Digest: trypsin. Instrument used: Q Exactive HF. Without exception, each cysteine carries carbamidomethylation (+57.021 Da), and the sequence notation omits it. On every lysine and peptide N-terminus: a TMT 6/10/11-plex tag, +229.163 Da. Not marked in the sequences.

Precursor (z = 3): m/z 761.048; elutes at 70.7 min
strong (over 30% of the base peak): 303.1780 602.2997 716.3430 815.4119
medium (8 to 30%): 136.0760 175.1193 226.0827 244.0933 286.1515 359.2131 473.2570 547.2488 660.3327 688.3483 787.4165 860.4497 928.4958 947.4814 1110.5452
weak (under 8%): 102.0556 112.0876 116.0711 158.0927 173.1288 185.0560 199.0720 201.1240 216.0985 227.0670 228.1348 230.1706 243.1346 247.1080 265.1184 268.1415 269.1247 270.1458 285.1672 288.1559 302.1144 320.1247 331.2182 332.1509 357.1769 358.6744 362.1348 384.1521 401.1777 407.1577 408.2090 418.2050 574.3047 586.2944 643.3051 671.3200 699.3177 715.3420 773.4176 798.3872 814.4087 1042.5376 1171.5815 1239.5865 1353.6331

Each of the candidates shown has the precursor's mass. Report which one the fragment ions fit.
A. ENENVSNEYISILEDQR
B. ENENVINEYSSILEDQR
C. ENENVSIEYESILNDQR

B = ENENVINEYSSILEDQR.

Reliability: 99%
Peak identities:
175.1193: y1
303.1780: y2
418.2050: y3
547.2488: y4
660.3327: y5
773.4176: y6
860.4497: y7
947.4814: y8
1110.5452: y9
1239.5865: y10
1353.6331: y11
359.2131: b1
473.2570: b2
602.2997: b3
716.3430: b4
815.4119: b5
928.4958: b6
1042.5376: b7
1171.5815: b8
158.0927: y1-NH3
285.1672: y2-H2O
286.1515: y2-NH3
401.1777: y3-NH3
643.3051: y5-NH3
699.3177: b4-NH3
798.3872: b5-NH3
331.2182: a1
574.3047: a3
688.3483: a4
787.4165: a5
173.1288: int SI-CO
201.1240: int SI
216.0985: int NE-CO
226.0827: int NE-H2O
228.1348: int IN
243.1346: int LE
244.0933: int NE
270.1458: int SSI-H2O
288.1559: int SSI
357.1769: int INE
407.1577: int NEY
102.0556: imm E
112.0876: imm R-NH3
136.0760: imm Y
230.1706: whole tag